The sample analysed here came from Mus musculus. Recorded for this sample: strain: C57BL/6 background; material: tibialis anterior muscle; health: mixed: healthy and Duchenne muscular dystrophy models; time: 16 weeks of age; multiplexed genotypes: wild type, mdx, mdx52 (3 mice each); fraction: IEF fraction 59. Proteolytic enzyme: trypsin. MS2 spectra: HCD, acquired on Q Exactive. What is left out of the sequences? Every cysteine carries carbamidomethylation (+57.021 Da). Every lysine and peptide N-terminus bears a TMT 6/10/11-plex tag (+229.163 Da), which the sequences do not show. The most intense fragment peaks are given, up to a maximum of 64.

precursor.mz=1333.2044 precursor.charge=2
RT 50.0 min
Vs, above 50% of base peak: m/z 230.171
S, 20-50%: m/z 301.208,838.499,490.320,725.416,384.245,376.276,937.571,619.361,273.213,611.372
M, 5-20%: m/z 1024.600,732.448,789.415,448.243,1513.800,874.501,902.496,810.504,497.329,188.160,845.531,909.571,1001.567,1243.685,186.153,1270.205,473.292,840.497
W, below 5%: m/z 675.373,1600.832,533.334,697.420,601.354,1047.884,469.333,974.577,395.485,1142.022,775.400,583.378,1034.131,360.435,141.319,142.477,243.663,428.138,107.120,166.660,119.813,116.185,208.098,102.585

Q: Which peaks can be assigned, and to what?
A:
376.28,y1 +K
490.32,y2 +N
619.36,y3 +E
732.45,y4 +L
845.53,y5 +L
974.58,y6 +E
301.21,b1 +A
448.24,b2 +M[Oxidation]
675.37,b4 +LN
789.42,b5 +N
902.50,b6 +L
1001.57,b7 +V
473.29,y2-NH3
601.35,y3-H2O
1513.80,y12-CH4SO
1600.83,y13-CH4SO
384.25,b2-CH4SO
497.33,b3-CH4SO
611.37,b4-CH4SO
725.42,b5-CH4SO
838.50,b6-CH4SO
937.57,b7-CH4SO
1024.60,b8-CH4SO
273.21,a1
533.33,a3
874.50,a6
230.17,whole tag

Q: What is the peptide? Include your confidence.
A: AM[Oxidation]LNNLVSPSSGQM[Oxidation]ELLENK
Posterior probability: 99%

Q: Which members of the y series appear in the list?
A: y1, y2, y3, y4, y5 and y6.

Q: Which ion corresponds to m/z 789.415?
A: Identity of m/z 789.415: b5 - the first 5 residues (AMLNN), charge 1+.